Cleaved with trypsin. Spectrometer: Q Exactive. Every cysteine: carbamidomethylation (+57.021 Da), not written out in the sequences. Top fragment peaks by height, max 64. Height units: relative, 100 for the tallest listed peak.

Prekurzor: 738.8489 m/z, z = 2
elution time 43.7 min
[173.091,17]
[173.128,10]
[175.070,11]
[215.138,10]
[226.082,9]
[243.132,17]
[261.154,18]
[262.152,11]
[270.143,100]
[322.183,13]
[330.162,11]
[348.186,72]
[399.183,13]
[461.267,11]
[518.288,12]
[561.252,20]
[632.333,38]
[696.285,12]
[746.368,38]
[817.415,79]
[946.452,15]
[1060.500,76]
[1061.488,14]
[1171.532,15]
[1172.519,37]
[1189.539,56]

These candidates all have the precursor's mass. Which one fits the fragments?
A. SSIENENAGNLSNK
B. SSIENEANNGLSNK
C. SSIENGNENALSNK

Answer: B

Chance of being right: 99%
Assignments:
mz,ion
270.143,b3-H2O
817.415,y8
1060.500,y10
348.186,y3
1189.539,y11
746.368,y7
632.333,y6
1172.519,y11-NH3
261.154,y2
243.132,internal-IE
946.452,y9
1171.532,y11-H2O
399.183,b4-H2O
518.288,y5
175.070,b2
461.267,y4
330.162,internal-SIE
215.138,internal-IE-CO